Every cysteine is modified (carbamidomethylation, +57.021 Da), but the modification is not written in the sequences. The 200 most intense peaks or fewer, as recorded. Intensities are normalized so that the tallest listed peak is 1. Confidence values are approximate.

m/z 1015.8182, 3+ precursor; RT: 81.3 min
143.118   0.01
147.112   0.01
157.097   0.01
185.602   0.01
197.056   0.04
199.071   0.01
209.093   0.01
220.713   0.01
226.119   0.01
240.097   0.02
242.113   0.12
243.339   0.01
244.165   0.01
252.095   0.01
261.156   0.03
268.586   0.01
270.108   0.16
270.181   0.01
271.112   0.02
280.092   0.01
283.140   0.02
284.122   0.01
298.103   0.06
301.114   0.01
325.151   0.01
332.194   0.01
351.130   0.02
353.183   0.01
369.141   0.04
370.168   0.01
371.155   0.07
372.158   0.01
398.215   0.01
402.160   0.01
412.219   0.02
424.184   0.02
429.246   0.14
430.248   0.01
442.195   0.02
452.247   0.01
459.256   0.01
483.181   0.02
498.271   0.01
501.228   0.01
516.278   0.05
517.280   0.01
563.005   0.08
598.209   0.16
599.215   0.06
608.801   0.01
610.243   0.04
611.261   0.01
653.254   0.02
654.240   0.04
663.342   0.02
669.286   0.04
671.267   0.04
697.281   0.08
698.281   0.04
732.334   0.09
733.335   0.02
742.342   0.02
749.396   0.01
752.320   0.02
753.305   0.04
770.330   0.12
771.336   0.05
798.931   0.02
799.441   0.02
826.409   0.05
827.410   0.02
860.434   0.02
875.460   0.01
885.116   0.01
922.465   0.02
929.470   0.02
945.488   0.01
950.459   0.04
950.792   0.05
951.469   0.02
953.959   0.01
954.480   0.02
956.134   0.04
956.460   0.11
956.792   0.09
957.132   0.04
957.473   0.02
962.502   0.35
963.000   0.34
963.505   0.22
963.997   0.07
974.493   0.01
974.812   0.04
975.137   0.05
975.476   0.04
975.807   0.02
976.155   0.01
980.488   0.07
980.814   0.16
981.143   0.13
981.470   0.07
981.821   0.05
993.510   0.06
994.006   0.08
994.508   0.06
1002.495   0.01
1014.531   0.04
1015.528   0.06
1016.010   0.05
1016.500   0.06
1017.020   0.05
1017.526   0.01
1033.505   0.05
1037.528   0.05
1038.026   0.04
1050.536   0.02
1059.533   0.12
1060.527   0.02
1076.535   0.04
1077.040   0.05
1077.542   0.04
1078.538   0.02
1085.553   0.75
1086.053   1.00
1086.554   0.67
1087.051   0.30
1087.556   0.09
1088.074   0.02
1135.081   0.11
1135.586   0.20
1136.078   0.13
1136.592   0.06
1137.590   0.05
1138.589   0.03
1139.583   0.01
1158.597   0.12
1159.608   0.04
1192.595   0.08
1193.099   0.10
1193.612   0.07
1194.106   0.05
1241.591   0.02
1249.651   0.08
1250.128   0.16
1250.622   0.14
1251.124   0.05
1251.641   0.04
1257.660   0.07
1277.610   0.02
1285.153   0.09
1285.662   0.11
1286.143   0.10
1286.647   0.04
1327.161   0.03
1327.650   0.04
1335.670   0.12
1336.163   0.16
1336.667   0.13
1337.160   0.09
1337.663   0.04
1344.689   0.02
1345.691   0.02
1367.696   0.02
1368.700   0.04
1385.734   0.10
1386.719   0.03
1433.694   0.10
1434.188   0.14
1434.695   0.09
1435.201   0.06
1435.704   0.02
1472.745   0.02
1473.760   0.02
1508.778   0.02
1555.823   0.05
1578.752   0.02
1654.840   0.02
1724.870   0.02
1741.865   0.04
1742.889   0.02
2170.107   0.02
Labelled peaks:
147.11 y1
261.16 y2
283.14 int. PAN
301.11 int. AND
332.19 y3
402.16 int. TAND
412.22 y4-NH3
429.25 y4
430.25 y4 isotope
498.27 y5-H2O
516.28 y5
517.28 y5 isotope
663.34 y6
749.40 y13^2+
798.93 y14^2+
826.41 y7
827.41 y7 isotope
922.47 y8-NH3
993.51 y17^2+
994.01 y17^2+ isotope
994.51 y17^2+ 2nd isotope
1085.55 y19^2+
1086.05 y19^2+ isotope
1086.55 y19^2+ 2nd isotope
1087.05 y19^2+ 3rd isotope
1135.08 y20^2+
1135.59 y20^2+ isotope
1136.08 y20^2+ 2nd isotope
1192.60 y21^2+
1193.10 y21^2+ isotope
1327.16 y24-NH3^2+
1335.67 y24^2+
1336.16 y24^2+ isotope
1336.67 y24^2+ 2nd isotope
1337.16 y24^2+ 3rd isotope
2170.11 y19
Best hit: [+42.0106]-M[+15.9949]DATANDVPSPYEVRGFPTIYFSPANK - confident
Intensity explained: 39%; Source protein: Protein disulfide-isomerase A3 (PDIA3, P30101); Neutral mass: 3044.433 Da; Stretches of unproven order: M1-A3, T4-N6, P9-S10, P11-E13, R15-I20

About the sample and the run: Taxon: Homo sapiens. The sample: strain: NB4; material: cells; medium: RPMI-1640; method: label-free nanoLC-MS/MS, Q Exactive, Top10 HCD. Enzyme used for proteolysis: trypsin. Acquired with HCD fragmentation.